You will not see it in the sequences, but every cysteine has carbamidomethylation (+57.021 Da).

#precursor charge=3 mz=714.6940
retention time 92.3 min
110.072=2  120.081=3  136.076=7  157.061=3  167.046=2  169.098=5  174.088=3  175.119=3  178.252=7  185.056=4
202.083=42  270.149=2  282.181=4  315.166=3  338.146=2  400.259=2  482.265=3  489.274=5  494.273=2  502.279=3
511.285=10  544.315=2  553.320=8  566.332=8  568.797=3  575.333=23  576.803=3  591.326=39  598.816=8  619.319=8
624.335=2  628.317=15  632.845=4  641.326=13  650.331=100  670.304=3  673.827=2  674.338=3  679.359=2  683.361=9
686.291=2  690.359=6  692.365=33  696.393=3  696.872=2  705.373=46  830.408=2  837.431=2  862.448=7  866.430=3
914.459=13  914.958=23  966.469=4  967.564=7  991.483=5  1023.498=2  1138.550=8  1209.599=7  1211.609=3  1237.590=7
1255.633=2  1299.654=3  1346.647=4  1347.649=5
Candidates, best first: {"SNIPALAEHAFEGVDPTFAR": 0.99}
Elemental formula: C96H144N26O30
Theoretical neutral mass: 2141.0542 Da
Error: +2.8 ppm
Matched intensity: 35%
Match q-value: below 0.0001
Measured neutral mass: 2141.060 Da
Order not shown by the fragments: S1-N2, P4-A5, L6-E8, G13-D15, T17-A19
Matched peaks:
110.072=2 [imm(H)]  120.081=3 [imm(F)]  136.076=7 [?]  157.061=3 [?]  167.046=2 [?]  169.098=5 [?]  174.088=3 [a2]  175.119=3 [y1]  178.252=7 [?]  185.056=4 [b2-NH3]
202.083=42 [b2]  270.149=2 [?]  282.181=4 [int IPA]  315.166=3 [b3]  338.146=2 [int AEH]  400.259=2 [?]  482.265=3 [int PALAE]  489.274=5 [?]  494.273=2 [y4]  502.279=3 [?]
511.285=10 [?]  544.315=2 [?]  553.320=8 [?]  566.332=8 [?]  568.797=3 [?]  575.333=23 [?]  576.803=3 [?]  591.326=39 [y5]  598.816=8 [?]  619.319=8 [int PALAEH]
624.335=2 [?]  628.317=15 [?]  632.845=4 [?]  641.326=13 [?]  650.331=100 [?]  670.304=3 [?]  673.827=2 [y12^2+]  674.338=3 [?]  679.359=2 [?]  683.361=9 [?]
686.291=2 [?]  690.359=6 [?]  692.365=33 [?]  696.393=3 [?]  696.872=2 [?]  705.373=46 [?]  830.408=2 [y15^2+]  837.431=2 [?]  862.448=7 [y8]  866.430=3 [b17-H2O^2+]
914.459=13 [y17^2+]  914.958=23 [y17^2+ iso1]  966.469=4 [?]  967.564=7 [?]  991.483=5 [y9]  1023.498=2 [?]  1138.550=8 [y10]  1209.599=7 [y11]  1211.609=3 [?]  1237.590=7 [?]
1255.633=2 [?]  1299.654=3 [?]  1346.647=4 [y12]  1347.649=5 [y12 iso1]

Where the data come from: The specimen is from Moorella thermoacetica ATCC 39073. Recorded for this sample: strain: ATCC 39073. The digesting enzyme was trypsin. Note that the data were acquired on Orbitrap Fusion Lumos with HCD fragmentation.